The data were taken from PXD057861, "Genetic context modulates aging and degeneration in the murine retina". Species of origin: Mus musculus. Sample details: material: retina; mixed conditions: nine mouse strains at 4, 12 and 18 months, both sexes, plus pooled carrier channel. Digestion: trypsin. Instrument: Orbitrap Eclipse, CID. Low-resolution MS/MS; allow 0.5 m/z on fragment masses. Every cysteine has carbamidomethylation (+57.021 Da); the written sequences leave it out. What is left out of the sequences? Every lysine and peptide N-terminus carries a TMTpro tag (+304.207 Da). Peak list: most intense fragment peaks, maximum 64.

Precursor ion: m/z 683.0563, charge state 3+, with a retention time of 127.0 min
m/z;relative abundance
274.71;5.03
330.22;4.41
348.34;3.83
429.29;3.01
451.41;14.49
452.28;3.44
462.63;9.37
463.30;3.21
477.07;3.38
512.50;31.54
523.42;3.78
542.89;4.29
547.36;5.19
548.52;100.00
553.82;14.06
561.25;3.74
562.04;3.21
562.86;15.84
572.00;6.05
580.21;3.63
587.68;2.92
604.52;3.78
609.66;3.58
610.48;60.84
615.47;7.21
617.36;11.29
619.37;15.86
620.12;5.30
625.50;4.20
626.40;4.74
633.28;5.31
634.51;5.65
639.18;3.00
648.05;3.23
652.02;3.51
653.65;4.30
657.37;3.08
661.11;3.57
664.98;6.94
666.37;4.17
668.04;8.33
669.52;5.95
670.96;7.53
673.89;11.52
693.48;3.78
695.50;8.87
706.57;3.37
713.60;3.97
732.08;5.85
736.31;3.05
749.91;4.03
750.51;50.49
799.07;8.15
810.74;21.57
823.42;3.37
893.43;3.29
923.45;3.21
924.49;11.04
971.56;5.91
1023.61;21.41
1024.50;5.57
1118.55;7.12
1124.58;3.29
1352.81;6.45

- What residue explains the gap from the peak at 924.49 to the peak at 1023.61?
  The step is 99.12; valine (V) has residue mass 99.07 and matches it.

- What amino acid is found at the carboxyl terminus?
  It is lysine (K).

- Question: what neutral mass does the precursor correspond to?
  First m/z − 1.00728, then × 3: 2046.147 Da.

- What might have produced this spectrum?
  * MGFGNLVTLDFPK [99%]

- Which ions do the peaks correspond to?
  {"348.34": "y3++", "451.41": "y1+", "452.28": "y1+ M+1", "462.63": "y5++ or b6++", "512.50": "b7++", "548.52": "y2+", "619.37": "b9++ or y8++", "668.04": "b10-H2O++", "695.50": "y3+", "750.51": "b11++", "799.07": "b12++", "810.74": "y4+", "924.49": "b6+", "1023.61": "b7+", "1024.50": "b7+ M+1", "1352.81": "b10+"}

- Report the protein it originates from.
  Serine/threonine-protein kinase TAO3 (Taok3, Q8BYC6), residues 882 to 894.

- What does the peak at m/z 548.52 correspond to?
  m/z 548.52 = y2+; the last 2 residues (PK), charge 1+.